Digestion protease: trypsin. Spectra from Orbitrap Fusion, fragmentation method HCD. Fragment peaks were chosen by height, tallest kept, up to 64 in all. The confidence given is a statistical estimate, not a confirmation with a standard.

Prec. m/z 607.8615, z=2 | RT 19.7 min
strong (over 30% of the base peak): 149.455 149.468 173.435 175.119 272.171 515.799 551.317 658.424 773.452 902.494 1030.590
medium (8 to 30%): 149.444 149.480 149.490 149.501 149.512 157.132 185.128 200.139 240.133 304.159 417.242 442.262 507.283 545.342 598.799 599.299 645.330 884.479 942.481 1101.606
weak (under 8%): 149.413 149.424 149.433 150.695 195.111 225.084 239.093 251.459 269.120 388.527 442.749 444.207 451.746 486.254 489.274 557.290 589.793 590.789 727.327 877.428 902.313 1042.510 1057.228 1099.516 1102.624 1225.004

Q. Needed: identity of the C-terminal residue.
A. R = arginine.

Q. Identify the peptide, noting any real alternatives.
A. IAKEDLKIER (confidence 99%)

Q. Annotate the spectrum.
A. a2 = 157.132; y1 = 175.119; b2 = 185.128; AK internal = 200.139; y2 = 304.159; y3 = 417.242; b4 = 442.262; y7-H2O++ = 442.749; AKED internal = 444.207; y7++ = 451.746; KEDL internal = 486.254; y8-NH3++ = 507.283; y8++ = 515.799; y4 = 545.342; y9++ = 551.317; b5 = 557.290; y5 = 658.424; y6 = 773.452; y7-H2O = 884.479; y7 = 902.494; y8 = 1030.590; y9 = 1101.606

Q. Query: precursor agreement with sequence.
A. Theory gives m/z 607.8588; the error is then +4.5 ppm.

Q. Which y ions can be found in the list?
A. y1, y2, y3, y4, y5, y6, y7, y8 and y9.